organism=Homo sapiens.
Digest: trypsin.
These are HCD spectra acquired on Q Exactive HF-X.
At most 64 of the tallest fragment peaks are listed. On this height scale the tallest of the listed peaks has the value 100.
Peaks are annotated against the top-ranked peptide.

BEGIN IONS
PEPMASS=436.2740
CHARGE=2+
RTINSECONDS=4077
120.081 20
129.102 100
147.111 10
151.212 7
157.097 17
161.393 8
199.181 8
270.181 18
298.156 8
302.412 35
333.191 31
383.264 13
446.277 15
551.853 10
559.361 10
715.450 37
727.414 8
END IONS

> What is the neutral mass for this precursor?
870.533 Da, which is the difference m/z − 1.00728 multiplied by 2.

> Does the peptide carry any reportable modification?
No.

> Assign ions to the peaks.
y1 +K (147.111) | y2 +W (333.191) | y3 +I (446.277) | y4 +L (559.361) | y6 +GV (715.450) | b2 +GV (157.097) | a2 (129.102) | internal GVL (270.181) | internal GVLI (383.264)

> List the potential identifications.
GVGVLIWK
Confidence in the match: 99%

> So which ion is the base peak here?
m/z 129.102 is assigned as a2, that is, the first 2 residues (GV), charge 1+, minus CO.